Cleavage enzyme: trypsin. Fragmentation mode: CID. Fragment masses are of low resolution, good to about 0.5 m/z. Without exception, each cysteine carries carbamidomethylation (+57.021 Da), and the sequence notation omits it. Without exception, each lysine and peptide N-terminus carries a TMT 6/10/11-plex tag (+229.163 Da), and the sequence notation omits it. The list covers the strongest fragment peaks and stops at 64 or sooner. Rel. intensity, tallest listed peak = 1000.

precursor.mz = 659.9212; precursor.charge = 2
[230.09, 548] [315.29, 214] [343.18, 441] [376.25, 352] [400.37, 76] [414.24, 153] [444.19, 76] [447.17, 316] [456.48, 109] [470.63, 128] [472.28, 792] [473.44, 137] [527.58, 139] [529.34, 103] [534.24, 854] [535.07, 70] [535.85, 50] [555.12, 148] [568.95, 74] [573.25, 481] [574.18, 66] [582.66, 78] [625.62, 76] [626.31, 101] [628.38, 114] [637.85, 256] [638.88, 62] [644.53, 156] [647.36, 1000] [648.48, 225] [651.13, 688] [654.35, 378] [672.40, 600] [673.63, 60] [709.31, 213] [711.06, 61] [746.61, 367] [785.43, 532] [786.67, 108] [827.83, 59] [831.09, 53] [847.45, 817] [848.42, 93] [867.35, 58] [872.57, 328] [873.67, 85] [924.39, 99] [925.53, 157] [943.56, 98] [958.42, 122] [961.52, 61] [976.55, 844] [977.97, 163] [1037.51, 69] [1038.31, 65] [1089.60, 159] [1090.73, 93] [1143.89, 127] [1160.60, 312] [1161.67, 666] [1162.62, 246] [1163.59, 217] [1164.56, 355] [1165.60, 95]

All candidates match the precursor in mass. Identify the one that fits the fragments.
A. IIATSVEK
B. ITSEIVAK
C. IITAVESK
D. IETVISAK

Option D, IETVISAK. b and y ions with a match: 7 for A, 7 for B, 6 for C and 14 for D.

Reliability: 0.99
Fragment matches:
y(4): 647.36
y(3): 534.24
y(7): 976.55
y(6): 847.45
b(2): 472.28
p-18^2: 651.13
b(4): 672.40
b(5): 785.43
b(3): 573.25
b(1): 343.18
b(4)-18: 654.35
y(5): 746.61
y(1): 376.25
b(6): 872.57
y(2): 447.17
y(4) 13C: 648.48
a(1) or y(4)-18^2: 315.29
b(7)-18: 925.53
b(2) 13C: 473.44
y(7)-18: 958.42
b(7): 943.56
y(6) 13C: 848.42
b(6) 13C: 873.67
a(2): 444.19
y(3) 13C: 535.07
b(3) 13C: 574.18